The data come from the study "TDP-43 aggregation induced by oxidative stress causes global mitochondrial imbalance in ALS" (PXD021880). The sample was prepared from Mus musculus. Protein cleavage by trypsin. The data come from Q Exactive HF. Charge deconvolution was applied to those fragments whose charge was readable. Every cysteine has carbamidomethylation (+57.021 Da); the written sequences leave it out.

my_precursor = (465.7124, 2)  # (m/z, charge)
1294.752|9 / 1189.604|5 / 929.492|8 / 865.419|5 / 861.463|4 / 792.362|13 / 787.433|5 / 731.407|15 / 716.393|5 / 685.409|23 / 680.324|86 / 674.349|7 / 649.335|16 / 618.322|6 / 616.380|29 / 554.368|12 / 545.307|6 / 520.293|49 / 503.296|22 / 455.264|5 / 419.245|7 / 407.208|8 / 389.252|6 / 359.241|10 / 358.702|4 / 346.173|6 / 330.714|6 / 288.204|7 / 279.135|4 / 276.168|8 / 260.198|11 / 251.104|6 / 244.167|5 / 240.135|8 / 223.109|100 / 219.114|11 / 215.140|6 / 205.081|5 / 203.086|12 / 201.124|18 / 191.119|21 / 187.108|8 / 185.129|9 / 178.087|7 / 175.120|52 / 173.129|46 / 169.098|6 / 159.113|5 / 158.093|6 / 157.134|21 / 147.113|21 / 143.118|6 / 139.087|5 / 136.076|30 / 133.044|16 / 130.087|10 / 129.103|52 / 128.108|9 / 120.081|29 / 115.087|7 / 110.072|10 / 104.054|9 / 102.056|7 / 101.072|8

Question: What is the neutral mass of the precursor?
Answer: Using (m/z − 1.00728) × 2, the mass is 929.410 Da.

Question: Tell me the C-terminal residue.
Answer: The residue is arginine (R).

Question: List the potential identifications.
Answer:
1. SYCTMIR 99%

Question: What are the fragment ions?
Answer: 223.109 [a2+] | 680.324 [y5+] | 175.120 [y1+] | 520.293 [y4+] | 136.076 [Y immonium] | 133.044 [C(cam) immonium] | 104.054 [M immonium] | 288.204 [y2+] | 419.245 [y3+] | 158.093 [y1-NH3+] | 251.104 [b2+]